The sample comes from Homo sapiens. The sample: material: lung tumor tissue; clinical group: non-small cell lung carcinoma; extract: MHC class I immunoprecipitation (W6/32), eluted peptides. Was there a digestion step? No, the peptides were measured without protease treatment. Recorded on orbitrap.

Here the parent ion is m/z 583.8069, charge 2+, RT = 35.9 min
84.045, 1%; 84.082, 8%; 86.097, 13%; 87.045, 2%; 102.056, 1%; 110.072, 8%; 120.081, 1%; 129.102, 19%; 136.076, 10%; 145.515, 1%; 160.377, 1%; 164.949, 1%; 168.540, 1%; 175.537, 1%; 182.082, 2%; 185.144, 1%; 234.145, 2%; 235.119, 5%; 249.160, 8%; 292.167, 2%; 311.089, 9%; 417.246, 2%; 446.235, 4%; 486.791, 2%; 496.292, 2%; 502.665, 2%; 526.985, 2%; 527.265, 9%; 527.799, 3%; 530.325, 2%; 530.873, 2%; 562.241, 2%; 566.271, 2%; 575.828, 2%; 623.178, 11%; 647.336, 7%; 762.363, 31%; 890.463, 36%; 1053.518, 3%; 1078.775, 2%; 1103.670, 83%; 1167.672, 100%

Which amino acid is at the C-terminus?
That is leucine or isoleucine (L/I).

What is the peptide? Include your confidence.
IYKDTEERL
Match confidence: 99%
Close rivals: nothing close

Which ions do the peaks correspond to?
{"417.246": "y3", "647.336": "y5", "762.363": "y6", "890.463": "y7", "1053.518": "y8", "527.265": "y8 2+", "249.160": "a2", "84.045": "immonium E-H2O", "84.082": "immonium K-NH3", "86.097": "immonium L/I", "102.056": "immonium E", "136.076": "immonium Y"}

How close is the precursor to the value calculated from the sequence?
Using the theoretical m/z of 583.8062, one obtains an error of +1.2 ppm.

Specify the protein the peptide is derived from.
GTPase IMAP family member 7 (GIMAP7, Q8NHV1), residues 205 to 213.

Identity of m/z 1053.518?
m/z 1053.518 = y8; the last 8 residues (YKDTEERL), charge 1+.